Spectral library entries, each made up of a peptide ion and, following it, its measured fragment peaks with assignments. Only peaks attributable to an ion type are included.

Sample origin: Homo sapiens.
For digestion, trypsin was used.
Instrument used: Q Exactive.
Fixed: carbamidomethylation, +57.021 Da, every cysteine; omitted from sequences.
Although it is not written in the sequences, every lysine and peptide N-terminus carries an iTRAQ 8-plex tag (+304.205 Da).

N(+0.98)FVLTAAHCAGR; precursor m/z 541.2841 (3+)
<110.072, 100> = imm H
<112.087, 6> = imm R-NH3
<158.092, 9> = y1-NH3+
<175.119, 29> = y1+
<232.139, 4> = y2+
<280.140, 4> = int. AAH
<300.637, 15> = y5++
<303.177, 7> = y3+
<369.135, 4> = int. AHC
<420.237, 67> = b1+
<446.181, 4> = y4-NH3+
<463.208, 25> = y4+
<539.310, 15> = a2+
<567.305, 63> = b2+
<600.266, 16> = y5+
<638.377, 14> = a3+
<666.374, 44> = b3+
<671.304, 15> = y6+
<742.340, 14> = y7+
<779.455, 8> = b4+
<843.388, 20> = y8+
<862.505, 5> = b5-H2O+
<956.471, 9> = y9+
Certainty: 0.99

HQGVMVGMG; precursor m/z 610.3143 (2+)
<101.071, 7> = imm Q
<104.053, 32> = imm M
<110.072, 23> = imm H
<189.069, 9> = y2-H2O+
<207.079, 9> = y2+
<264.101, 4> = y3+
<285.156, 6> = int. QGV
<288.138, 8> = int. GVM
<305.209, 11> = intact tag
<354.707, 4> = b4-H2O++
<355.200, 4> = b4-NH3++
<363.712, 100> = b4++
<414.273, 13> = a1+
<420.230, 4> = b5-H2O++
<429.232, 20> = b5++
<442.268, 34> = b1+
<478.764, 2> = b6++
<507.277, 4> = b7++
<542.331, 1> = a2+
<570.325, 9> = b2+
<627.347, 16> = b3+
<698.421, 11> = a4+
<726.417, 24> = b4+
<829.458, 3> = a5+
<857.457, 11> = b5+
<956.525, 2> = b6+
<1013.539, 3> = b7+
Certainty: 0.99

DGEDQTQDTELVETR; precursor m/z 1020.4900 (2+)
<102.055, 5> = imm E
<112.087, 8> = imm R-NH3
<158.093, 17> = y1-NH3+
<175.119, 66> = y1+
<259.139, 7> = y2-NH3+
<276.167, 68> = y2+
<305.210, 19> = intact tag
<405.210, 15> = y3+
<420.236, 100> = b1+
<477.259, 16> = b2+
<504.278, 5> = y4+
<578.305, 5> = a3+
<606.307, 19> = b3+
<617.359, 28> = y5+
<721.326, 48> = b4+
<746.409, 5> = y6+
<847.454, 50> = y7+
<849.379, 7> = b5+
<962.479, 15> = y8+
<1011.977, 8> = prec-NH3++
<1191.577, 5> = y10+
<1193.520, 8> = b8+
<1301.619, 8> = y11-H2O+
<1302.628, 16> = y11-NH3+
<1319.635, 21> = y11+
<1434.661, 9> = y12+
<1620.754, 25> = y14+
Certainty: 0.99

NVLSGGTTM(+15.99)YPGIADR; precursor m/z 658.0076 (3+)
<112.087, 4> = imm R-NH3
<127.087, 4> = int. PG-CO
<136.076, 38> = imm Y
<155.081, 15> = int. PG
<158.093, 9> = y1-NH3+
<175.119, 61> = y1+
<249.090, 7> = int. TM(+15.99)
<268.166, 7> = int. PGI
<273.120, 4> = y2-NH3+
<290.145, 5> = y2+
<314.675, 14> = y6++
<339.202, 5> = int. PGIA
<344.159, 5> = y3-NH3+
<361.184, 12> = y3+
<391.256, 4> = a1+
<419.252, 66> = b1+
<454.228, 5> = int. PGIAD
<474.267, 7> = y4+
<490.326, 22> = a2+
<518.320, 71> = b2+
<531.289, 29> = y5+
<603.411, 3> = a3+
<610.326, 4> = y6-H2O+
<611.318, 7> = y6-NH3+
<628.342, 100> = y6+
<631.405, 35> = b3+
<700.433, 6> = b4-H2O+
<718.438, 15> = b4+
<757.448, 4> = b5-H2O+
<775.463, 8> = b5+
<791.405, 28> = y7+
<832.479, 12> = b6+
<874.441, 13> = y8-CH4SO+
<915.514, 7> = b7-H2O+
<933.524, 4> = b7+
<938.443, 5> = y8+
<975.491, 6> = y9-CH4SO+
<1016.565, 7> = b8-H2O+
Certainty: 0.99

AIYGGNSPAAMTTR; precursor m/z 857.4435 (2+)
<112.087, 6> = imm R-NH3
<136.076, 16> = imm Y
<158.093, 9> = y1-NH3+
<175.119, 39> = y1+
<276.167, 5> = y2+
<348.254, 11> = a1+
<376.247, 100> = b1+
<461.335, 6> = a2+
<489.331, 31> = b2+
<652.394, 7> = b3+
<730.357, 6> = y7-NH3+
<747.383, 12> = y7+
<834.411, 8> = y8+
<967.505, 5> = b7+
<1005.473, 6> = y10+
<1062.502, 22> = y11+
<1225.566, 26> = y12+
<1338.653, 22> = y13+
Certainty: 0.99